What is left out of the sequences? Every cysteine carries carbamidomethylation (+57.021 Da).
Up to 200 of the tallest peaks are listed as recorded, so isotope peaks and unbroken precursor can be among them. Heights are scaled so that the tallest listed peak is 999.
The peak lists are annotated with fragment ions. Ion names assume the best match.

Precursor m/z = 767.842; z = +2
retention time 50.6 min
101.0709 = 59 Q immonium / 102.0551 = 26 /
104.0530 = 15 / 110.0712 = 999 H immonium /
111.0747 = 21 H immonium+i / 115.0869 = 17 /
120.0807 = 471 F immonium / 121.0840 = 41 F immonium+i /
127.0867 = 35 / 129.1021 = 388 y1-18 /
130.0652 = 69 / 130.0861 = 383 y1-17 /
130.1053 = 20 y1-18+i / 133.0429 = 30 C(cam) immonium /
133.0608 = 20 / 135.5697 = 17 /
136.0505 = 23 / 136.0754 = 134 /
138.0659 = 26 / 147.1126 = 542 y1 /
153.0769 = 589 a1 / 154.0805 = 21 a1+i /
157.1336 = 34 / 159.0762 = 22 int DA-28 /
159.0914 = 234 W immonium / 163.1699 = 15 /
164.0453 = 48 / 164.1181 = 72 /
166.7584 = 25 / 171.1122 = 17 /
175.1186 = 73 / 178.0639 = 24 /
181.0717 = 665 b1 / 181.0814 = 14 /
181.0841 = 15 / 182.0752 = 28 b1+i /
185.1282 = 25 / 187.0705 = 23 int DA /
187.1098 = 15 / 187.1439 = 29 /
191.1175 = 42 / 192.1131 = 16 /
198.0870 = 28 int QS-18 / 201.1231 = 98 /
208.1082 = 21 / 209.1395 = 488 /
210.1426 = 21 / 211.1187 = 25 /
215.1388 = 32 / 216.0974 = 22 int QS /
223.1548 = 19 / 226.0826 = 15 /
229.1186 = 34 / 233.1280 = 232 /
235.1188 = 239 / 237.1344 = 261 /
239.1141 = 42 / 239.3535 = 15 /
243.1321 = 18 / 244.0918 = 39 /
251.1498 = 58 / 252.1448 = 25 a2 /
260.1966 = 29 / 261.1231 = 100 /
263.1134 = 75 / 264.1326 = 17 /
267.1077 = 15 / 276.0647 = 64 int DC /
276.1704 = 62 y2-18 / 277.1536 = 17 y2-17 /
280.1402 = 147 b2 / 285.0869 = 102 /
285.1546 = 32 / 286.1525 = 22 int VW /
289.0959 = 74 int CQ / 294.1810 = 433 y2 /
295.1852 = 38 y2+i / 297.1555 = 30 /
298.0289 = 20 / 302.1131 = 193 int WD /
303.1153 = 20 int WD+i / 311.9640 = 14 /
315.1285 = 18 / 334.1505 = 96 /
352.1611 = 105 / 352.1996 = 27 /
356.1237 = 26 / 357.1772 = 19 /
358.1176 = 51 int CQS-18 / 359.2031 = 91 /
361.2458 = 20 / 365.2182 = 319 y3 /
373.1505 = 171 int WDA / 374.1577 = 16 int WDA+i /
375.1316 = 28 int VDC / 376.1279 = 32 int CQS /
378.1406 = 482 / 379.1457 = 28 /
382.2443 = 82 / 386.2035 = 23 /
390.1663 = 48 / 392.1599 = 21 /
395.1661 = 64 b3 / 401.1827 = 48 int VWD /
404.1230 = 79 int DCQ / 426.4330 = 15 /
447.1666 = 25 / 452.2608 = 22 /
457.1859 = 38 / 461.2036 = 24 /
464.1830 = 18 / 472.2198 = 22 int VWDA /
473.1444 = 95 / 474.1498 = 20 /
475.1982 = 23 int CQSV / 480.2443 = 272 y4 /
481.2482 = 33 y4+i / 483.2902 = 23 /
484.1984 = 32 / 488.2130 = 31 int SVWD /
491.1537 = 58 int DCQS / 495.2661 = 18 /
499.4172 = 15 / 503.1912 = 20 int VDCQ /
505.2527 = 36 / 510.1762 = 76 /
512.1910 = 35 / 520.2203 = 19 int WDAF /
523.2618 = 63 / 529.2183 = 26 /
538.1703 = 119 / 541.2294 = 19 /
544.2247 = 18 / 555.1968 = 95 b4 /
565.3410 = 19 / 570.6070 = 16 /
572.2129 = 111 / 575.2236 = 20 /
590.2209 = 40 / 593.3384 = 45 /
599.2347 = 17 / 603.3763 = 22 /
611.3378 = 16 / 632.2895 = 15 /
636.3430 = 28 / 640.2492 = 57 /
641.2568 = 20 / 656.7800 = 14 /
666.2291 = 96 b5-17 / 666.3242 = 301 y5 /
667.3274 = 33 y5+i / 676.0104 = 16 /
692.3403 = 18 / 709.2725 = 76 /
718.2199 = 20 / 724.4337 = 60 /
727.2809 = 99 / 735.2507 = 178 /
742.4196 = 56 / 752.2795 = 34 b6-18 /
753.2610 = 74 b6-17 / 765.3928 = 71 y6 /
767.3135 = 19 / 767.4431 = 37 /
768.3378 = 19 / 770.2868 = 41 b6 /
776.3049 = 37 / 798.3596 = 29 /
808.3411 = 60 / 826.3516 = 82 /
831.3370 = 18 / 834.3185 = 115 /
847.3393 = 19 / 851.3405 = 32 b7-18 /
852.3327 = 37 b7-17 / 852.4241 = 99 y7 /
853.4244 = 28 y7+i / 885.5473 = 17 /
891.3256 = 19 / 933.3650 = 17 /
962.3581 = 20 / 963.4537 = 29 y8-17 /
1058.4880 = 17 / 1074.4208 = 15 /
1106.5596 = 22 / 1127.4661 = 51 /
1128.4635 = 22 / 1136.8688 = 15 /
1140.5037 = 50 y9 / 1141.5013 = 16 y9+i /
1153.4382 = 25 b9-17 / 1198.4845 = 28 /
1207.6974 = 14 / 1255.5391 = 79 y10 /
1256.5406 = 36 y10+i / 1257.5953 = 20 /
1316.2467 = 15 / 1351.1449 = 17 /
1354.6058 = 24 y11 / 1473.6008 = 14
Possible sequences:
#1 (+43.01)-HVDCQSVWDAFK	0.99
Molecular formula: C67H95N19O21S | Calculated monoisotopic mass: 1533.6671 Da | Explained intensity: 56% | Bond coverage: 11 of 11 | Source protein: ADP-ribosyl cyclase/cyclic ADP-ribose hydrolase 1 (CD38, P28907) | Protein positions: 79-90 | Residues whose order the peaks leave open: none

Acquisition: Species sampled: Homo sapiens. Recorded for this sample: clinical group: histologically normal; time: adult; material: CD4+ T cells; extract: basic reversed-phase peptide fractionation; method: basic reversed-phase fractionation, LTQ Orbitrap Velos; fraction: 12. The peptides result from digestion with trypsin. For these spectra the fragmentation method was HCD.